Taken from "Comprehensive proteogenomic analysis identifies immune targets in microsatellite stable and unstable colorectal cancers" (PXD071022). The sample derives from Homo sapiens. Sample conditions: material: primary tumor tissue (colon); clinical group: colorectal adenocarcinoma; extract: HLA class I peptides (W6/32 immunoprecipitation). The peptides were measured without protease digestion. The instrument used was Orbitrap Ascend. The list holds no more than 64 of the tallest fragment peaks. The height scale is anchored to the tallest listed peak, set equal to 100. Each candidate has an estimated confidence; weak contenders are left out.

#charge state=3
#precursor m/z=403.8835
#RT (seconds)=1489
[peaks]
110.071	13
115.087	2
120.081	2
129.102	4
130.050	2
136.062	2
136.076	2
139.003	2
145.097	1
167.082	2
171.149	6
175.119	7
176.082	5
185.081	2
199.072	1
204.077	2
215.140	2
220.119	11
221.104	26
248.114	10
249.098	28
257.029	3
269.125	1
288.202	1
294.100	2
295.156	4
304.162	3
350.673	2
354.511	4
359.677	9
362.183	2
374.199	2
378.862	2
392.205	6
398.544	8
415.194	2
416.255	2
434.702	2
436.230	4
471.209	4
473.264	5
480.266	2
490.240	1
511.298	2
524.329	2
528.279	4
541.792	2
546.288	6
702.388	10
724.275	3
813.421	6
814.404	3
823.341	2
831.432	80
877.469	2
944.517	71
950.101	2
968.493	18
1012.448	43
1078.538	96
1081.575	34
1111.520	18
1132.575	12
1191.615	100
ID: QHLEREERL
Probability: 0.99
Modifications: none | Formula: C50H84N18O17 | Monoisotopic mass: 1208.6262 Da | Mass error: +2.1 ppm | Intensity explained: 51% | Species: Homo sapiens | Neutral mass: 1208.629 Da | Residues the ladder does not order: none
Fragment matches:
288.202 → y2+
546.288 → y4+
702.388 → y5+
831.432 → y6+
944.517 → y7+
1081.575 → y8+
1078.538 → b8+
528.279 → y4-H2O+
813.421 → y6-H2O+
814.404 → y6-NH3+
248.114 → b2-H2O+
249.098 → b2-NH3+
362.183 → b3-NH3+
490.240 → b4-H2O+
415.194 → internal ERE
110.071 → imm. H